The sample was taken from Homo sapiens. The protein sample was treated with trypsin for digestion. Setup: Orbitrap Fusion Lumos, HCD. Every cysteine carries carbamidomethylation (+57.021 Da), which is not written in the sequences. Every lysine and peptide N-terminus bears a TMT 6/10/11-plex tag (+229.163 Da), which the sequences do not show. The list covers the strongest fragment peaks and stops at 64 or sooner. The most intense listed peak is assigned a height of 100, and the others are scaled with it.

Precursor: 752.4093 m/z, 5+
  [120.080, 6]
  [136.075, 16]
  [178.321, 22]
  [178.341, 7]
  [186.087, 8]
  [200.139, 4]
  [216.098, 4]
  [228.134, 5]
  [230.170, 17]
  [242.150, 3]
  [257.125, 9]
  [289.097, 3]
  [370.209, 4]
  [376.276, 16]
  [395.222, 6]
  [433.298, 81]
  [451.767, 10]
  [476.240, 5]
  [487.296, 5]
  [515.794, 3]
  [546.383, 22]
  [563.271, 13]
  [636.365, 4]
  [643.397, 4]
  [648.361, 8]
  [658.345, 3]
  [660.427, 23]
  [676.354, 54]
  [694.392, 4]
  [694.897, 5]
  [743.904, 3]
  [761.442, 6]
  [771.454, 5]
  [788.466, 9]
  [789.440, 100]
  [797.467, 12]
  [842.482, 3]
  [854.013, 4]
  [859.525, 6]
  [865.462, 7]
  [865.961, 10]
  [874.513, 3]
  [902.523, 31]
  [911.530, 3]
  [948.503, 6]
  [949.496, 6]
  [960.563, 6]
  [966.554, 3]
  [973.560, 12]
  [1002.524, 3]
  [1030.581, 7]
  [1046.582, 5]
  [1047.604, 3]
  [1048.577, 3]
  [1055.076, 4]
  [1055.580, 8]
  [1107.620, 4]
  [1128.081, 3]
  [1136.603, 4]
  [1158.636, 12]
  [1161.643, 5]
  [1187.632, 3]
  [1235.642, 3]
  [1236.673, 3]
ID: MDSLLIAGQINTYCQNIKEFTAQNLGK
Chance of being right: 0.99
Error: -1.3 ppm
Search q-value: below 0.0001
Source protein: Eukaryotic translation initiation factor 3 subunit H (EIF3H, O15372)
Residues: 314-340
Measured neutral mass: 3757.010 Da
Peak identities:
120.080: F immonium
136.075: Y immonium
186.087: int. GQ
200.139: int. IN-CO
216.098: int. NT
228.134: int. IN
230.170: intact tag
242.150: int. QI
257.125: int. AGQ
289.097: int. CQ
370.209: int. IAGQ
376.276: y1
433.298: y2
476.240: b2
546.383: y3
563.271: b3
643.397: y4-NH3
648.361: a4
658.345: b4-H2O
660.427: y4
676.354: b4
761.442: a5
771.454: y5-NH3
788.466: y10-H2O 2+
789.440: b5
797.467: y10 2+
842.482: y6-NH3
854.013: y11 2+
859.525: y6
902.523: b6
960.563: y7
966.554: y13-NH3 2+
973.560: b7
1030.581: b8
1046.582: y14-NH3 2+
1055.076: y14 2+
1055.580: y14 2+ isotope
1107.620: y8
1128.081: y15-NH3 2+
1136.603: y15 2+
1158.636: b9
1235.642: y17-NH3 2+
1236.673: y9